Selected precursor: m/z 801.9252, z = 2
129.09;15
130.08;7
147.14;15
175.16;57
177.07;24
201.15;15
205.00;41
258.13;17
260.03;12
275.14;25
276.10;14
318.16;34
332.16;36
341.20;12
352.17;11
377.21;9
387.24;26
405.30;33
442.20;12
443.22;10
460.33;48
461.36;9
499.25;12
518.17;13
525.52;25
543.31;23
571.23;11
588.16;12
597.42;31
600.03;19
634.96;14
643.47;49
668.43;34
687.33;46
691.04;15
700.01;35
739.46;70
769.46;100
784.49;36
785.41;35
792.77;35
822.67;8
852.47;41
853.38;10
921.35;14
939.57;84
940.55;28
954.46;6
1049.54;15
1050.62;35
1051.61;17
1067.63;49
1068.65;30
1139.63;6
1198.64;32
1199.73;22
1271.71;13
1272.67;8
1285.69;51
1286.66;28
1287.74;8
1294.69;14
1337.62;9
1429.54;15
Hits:
1. GFLSMQSLAAHKGQK (99%)
Modifications: none
Chemical formula: C70H115N21O20S
Calculated monoisotopic mass: 1601.8348 Da
Mass error: +0.7 ppm
Intensity explained: 68%
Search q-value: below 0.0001
Protein match: NEDD4-binding protein 3 (N4bp3, Q8C7U1)
Residues: 123-137
Precursor neutral mass: 1601.836 Da
Stretches of unproven order: G1-F2
Peak assignments:
- 147.14: y1
- 275.14: y2
- 332.16: y3
- 460.33: y4
- 597.42: y5
- 668.43: y6
- 739.46: y7
- 852.47: y8
- 939.57: y9
- 1067.63: y10
- 1198.64: y11
- 600.03: y11++
- 1285.69: y12
- 643.47: y12++
- 700.01: y13++
- 205.00: b2
- 318.16: b3
- 405.30: b4
- 1271.71: b12
- 129.09: y1-H2O
- 258.13: y2-NH3
- 1049.54: y10-H2O
- 1050.62: y10-NH3
- 525.52: y10-H2O++
- 691.04: y13-H2O++
- 387.24: b4-H2O
- 518.17: b5-H2O
- 177.07: a2
- 377.21: a4
- 792.77: parent-H2O++
- 461.36: y4 M+1
- 853.38: y8 M+1
- 940.55: y9 M+1
- 1051.61: y10-NH3 M+1
- 1068.65: y10 M+1
- 1199.73: y11 M+1
- 1272.67: b12 M+1
- 1286.66: y12 M+1

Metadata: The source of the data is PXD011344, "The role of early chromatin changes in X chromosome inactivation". Biological source: Mus musculus. The sample: strain: TX1072 female embryonic stem cell line or derived clone; material: embryonic stem cell nuclear extract; extract: anti-FLAG immunoprecipitation, on-bead digest. Proteolysis: trypsin. The mass spectrometer used was Orbitrap Fusion, with HCD as the fragmentation method. Fragment masses are of low resolution, good to about 0.5 m/z.